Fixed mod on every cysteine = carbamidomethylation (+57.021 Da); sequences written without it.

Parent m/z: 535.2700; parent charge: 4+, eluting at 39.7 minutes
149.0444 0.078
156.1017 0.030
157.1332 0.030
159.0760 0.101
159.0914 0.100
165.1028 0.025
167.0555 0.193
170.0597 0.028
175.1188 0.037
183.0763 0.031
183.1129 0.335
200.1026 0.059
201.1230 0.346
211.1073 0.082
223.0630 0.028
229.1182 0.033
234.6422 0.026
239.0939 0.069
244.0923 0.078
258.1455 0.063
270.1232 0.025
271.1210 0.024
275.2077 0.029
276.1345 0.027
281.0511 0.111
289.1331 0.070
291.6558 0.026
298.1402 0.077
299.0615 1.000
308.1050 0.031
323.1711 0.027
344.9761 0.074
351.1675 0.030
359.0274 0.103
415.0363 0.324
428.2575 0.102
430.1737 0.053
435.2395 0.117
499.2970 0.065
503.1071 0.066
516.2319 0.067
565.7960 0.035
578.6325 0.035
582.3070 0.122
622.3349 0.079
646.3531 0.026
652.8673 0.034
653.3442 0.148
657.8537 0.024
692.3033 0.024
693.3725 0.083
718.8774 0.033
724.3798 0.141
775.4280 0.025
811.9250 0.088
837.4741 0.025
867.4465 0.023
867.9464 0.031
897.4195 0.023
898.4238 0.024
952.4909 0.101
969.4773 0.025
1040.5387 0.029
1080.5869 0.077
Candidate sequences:
- EVSAQ(+0.98)WDQLKDLAAFCKK, probability 0.98
Theoretical neutral mass: 2137.0514 Da
Cleavages seen: 11 of 17
From protein: Spectrin beta chain, erythrocytic (SPTB, P11277)
Location: 720-737
Taxon: Homo sapiens
Observed mass: 2137.051 Da
Fragment assignments:
m/z 159.0914: Imm-W
m/z 201.1230: a2
m/z 211.1073: b2-H2O
m/z 229.1182: b2
m/z 258.1455: int. VSA
m/z 275.2077: y2
m/z 291.6558: y4^2
m/z 298.1402: b3-H2O
m/z 430.1737: int. WDQ
m/z 435.2395: y3
m/z 516.2319: b5
m/z 582.3070: y4
m/z 653.3442: y5
m/z 718.8774: y12^2
m/z 724.3798: y6
m/z 811.9250: y13^2
m/z 837.4741: y7
m/z 867.4465: y14-H2O^2
m/z 867.9464: y14-H2O^2 13C
m/z 952.4909: y8
m/z 1080.5869: y9

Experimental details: Organism(s): Homo sapiens. The sample: material: lung tissue; clinical group: adjacent non-tumor lung; method: label-free LC-MS/MS, Q Exactive, basic reversed-phase fractionation; fraction: bRPLC fraction 08. Digested with trypsin. The fragments were produced by HCD.